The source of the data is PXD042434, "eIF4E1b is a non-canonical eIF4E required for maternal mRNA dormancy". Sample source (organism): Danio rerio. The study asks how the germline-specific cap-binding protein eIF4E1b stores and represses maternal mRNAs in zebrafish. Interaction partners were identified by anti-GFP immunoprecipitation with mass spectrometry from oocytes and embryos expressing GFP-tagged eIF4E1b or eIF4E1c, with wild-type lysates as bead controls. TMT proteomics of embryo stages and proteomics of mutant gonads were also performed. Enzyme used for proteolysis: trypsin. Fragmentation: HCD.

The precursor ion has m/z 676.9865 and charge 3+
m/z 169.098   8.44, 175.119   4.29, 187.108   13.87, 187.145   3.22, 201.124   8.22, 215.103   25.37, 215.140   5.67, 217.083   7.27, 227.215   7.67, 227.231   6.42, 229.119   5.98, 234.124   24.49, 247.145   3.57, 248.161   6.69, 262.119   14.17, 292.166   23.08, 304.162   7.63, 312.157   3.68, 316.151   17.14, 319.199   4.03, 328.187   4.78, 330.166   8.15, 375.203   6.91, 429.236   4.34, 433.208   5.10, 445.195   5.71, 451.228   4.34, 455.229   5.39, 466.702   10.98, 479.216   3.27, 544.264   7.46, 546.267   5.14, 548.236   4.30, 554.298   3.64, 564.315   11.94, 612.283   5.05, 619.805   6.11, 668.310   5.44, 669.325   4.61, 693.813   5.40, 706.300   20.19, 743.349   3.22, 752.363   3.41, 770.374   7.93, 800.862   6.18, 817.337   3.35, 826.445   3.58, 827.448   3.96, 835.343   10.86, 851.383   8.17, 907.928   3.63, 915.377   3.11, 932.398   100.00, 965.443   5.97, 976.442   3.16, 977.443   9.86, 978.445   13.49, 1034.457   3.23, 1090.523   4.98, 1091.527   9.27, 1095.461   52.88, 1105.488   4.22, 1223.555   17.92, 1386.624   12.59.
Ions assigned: 175.119 (y_1 +R); 304.162 (y_2 +E); 433.208 (y_3 +E); 706.300 (y_6 +GSE); 835.343 (y_7 +E); 932.398 (y_8 +P); 466.702 (y_8 2+); 1095.461 (y_9 +Y); 548.236 (y_9 2+); 1223.555 (y_10 +K); 612.283 (y_10 2+); 1386.624 (y_11 +Y); 693.813 (y_11 2+); 743.349 (y_12 2+ +V); 800.862 (y_13 2+ +D); 851.383 (y_14 2+ +T); 907.928 (y_15 2+ +I); 965.443 (y_16 2+ +D); 215.103 (b_2 +VD); 328.187 (b_3 +I); 429.236 (b_4 +T); 544.264 (b_5 +D); 817.337 (y_7-H2O); 915.377 (y_8-NH3); 187.108 (a_2); 187.145 (internal IT-CO); 201.124 (internal DI-CO); 215.140 (internal IT); 217.083 (internal TD); 229.119 (internal DI); 292.166 (internal YK); 312.157 (internal DIT-H2O); 316.151 (internal TDV); 330.166 (internal DIT); 445.195 (internal DITD); 455.229 (internal YKY); 479.216 (internal TDVY); 554.298 (internal VYKY)
Matches:
  VDITDVYKYPEGSEEER 99%
Modifications: none
Molecular formula: C88H133N21O34
Precursor mass error: +2.6 ppm
Share of listed intensity explained: 71%
Backbone bonds with an ion: 14 of 16
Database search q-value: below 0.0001
Protein match: Protein-glutamine gamma-glutamyltransferase K (tgm1l1, A0ACD6B7Y3)
Location: 530-546
Measured neutral mass: 2027.938 Da